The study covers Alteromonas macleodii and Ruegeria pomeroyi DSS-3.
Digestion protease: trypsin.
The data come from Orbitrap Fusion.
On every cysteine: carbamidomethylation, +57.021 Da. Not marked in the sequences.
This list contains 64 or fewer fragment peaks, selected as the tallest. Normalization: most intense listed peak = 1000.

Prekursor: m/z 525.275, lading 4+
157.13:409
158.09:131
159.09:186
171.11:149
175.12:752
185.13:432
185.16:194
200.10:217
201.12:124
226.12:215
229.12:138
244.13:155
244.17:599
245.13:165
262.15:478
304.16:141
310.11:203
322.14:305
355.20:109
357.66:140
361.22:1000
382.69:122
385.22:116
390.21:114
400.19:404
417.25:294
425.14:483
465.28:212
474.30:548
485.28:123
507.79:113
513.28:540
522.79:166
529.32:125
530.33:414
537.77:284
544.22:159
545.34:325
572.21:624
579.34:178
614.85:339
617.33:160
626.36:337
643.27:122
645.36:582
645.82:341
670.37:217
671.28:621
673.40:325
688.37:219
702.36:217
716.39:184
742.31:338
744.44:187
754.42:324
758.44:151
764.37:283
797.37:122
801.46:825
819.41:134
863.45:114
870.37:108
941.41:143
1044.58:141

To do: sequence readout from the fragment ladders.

Precursor record: m/z 525.275 | charge 4+ | neutral mass 2097.071 Da.

The y series is read from the C-terminus and starts from water plus a proton (19.018):
y1 175.12: +156.10 = R
y2 262.15: +87.03 = S
y3 361.22: +99.07 = V
y4 474.30: +113.08 = L/I
y5 545.34: +71.04 = A
y? 673.40: +128.06 = a mass that would fit Q, or A + G
y? 744.44: +71.04 = A
y? 801.46: +57.02 = G
y? 1044.58: +243.12 = a mass that would fit D + K, or G + W, or R + S
Final y -> MH+: 1053.50 = an unassigned stretch

b ions in order from the N-terminus, measured from a proton (1.007):
b? 310.11: +309.10 = an unassigned stretch
b? 425.14: +115.03 = D
b? 572.21: +147.07 = F
b? 671.28: +99.07 = V
b? 742.31: +71.03 = A
b? 870.37: +128.06 = Q
b? 941.41: +71.04 = A

Across the two ladders, b 941.41 to the complement of y 1044.58: 113.10 = L/I

These steps get as far as <gap 309.10>DFVAQAL<gap 243.12>GA<gap 128.06>ALVSR, leaving the gaps open. I and L are not distinguished.

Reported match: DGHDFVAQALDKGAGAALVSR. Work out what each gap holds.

309.10 Da is DGH, whose residues add up to 309.107.
243.12 Da is DK, whose residues add up to 243.122.
128.06 Da is GA, whose residues add up to 128.059.
The whole peptide comes to 2097.060 Da, against 2097.071 measured.

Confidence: 90%
Fragment ions: 157.13 (internal AL-CO) | 158.09 (y1-NH3) | 171.11 (internal VA) | 175.12 (y1) | 185.13 (internal AL) | 200.10 (internal AQ) | 201.12 (internal LD-CO) | 229.12 (internal LD) | 244.13 (internal DK) | 245.13 (y2-NH3) | 262.15 (y2) | 310.11 (b3) | 361.22 (y3) | 425.14 (b4) | 465.28 (y10 2+) | 474.30 (y4) | 522.79 (y11 2+) | 544.22 (a5) | 545.34 (y5) | 572.21 (b5) | 579.34 (y12 2+) | 614.85 (y13 2+) | 670.37 (y14-NH3 2+) | 671.28 (b6) | 673.40 (y7) | 742.31 (b7) | 744.44 (y8) | 801.46 (y9) | 870.37 (b8) | 941.41 (b9) | 1044.58 (y11)
Probable second peptide in the scan: RNEILQMAMLEPK/3 at m/z 524.95, with 244.17 (y2) | 400.19 (b3) | 513.28 (b4) | 617.33 (y5) | 626.36 (b5) | 688.37 (y6) | 754.42 (b6) | 819.41 (y7)